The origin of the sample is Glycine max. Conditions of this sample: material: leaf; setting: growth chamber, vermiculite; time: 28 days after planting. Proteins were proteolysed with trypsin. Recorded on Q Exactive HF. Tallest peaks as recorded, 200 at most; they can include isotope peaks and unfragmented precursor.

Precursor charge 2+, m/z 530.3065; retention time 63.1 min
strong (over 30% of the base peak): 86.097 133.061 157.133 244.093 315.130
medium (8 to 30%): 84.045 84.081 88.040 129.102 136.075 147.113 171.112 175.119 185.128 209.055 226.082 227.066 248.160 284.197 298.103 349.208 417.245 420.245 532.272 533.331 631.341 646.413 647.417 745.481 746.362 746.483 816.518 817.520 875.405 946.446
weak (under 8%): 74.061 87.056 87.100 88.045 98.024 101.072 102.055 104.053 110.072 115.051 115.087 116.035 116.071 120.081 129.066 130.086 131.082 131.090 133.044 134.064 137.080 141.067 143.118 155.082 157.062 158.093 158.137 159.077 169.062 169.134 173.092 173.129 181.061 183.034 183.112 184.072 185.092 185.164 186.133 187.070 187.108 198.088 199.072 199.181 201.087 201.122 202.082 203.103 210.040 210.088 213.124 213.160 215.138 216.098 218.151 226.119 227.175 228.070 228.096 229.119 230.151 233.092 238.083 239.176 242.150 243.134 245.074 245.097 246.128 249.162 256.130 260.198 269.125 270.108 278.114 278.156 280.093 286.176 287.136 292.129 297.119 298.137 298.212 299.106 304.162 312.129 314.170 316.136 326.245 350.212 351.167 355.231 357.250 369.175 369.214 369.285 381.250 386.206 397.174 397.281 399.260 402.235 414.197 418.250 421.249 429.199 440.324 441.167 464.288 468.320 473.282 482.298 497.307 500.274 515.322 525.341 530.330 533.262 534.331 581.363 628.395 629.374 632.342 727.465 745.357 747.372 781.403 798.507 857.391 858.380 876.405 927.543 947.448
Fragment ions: y_1 (147.113) | y_2 (248.160) | y_3 (349.208) | y_4 (420.245) | y_5 (533.331) | y_6 (646.413) | y_7 (745.481) | y_8 (816.518) | b_2 (244.093) | b_3 (315.130) | b_4 (414.197) | y_1-H2O (129.102) | y_1-NH3 (130.086) | y_2-H2O (230.151) | y_4-H2O (402.235) | y_5-H2O (515.322) | y_7-H2O (727.465) | y_8-H2O (798.507) | y_9-NH3 (927.543) | b_2-H2O (226.082) | b_2-NH3 (227.066) | b_3-H2O (297.119) | b_3-NH3 (298.103) | b_4-NH3 (397.174) | a_1 (88.040) | a_2 (216.098) | a_3 (287.136) | a_4 (386.206) | int AV-CO (143.118) | int AT-H2O (155.082) | int LA-CO (157.133) | int AV (171.112) | int AT (173.092) | int TT-H2O (185.092) | int LA (185.128) | int VL-CO (185.164) | int LL-CO (199.181) | int TT (203.103) | int VL (213.160) | int LL (227.175) | int AVL (284.197) | int LAT (286.176) | int LLA (298.212) | int VLL (326.245) | int AVLL (397.281) | int LLAT (399.260) | imm(T) (74.061) | imm(Q-NH3) (84.045) | imm(K-NH3) (84.081) | imm(L/I) (86.097) | imm(Q) (101.072) | imm(L/I) isotope (87.100) | y_1-NH3 isotope (131.090) | int LA-CO isotope (158.137) | int LA isotope (186.133) | b_2-NH3 isotope (228.070) | b_2 isotope (245.097) | y_2 isotope (249.162) | b_3-NH3 isotope (299.106) | b_3 isotope (316.136) | y_3 isotope (350.212) | y_4 isotope (421.249) | y_5 isotope (534.331) | y_6 isotope (647.417) | y_7 isotope (746.483) | y_8 isotope (817.520)
Candidate: DQAVLLATTK
Reliability: 99%
Modifications: none; Chemical formula: C46H82N12O16; Theoretical neutral mass: 1058.5972 Da; Bond coverage: 8 of 9; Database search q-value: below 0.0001; Residues the ladder does not order: D1-Q2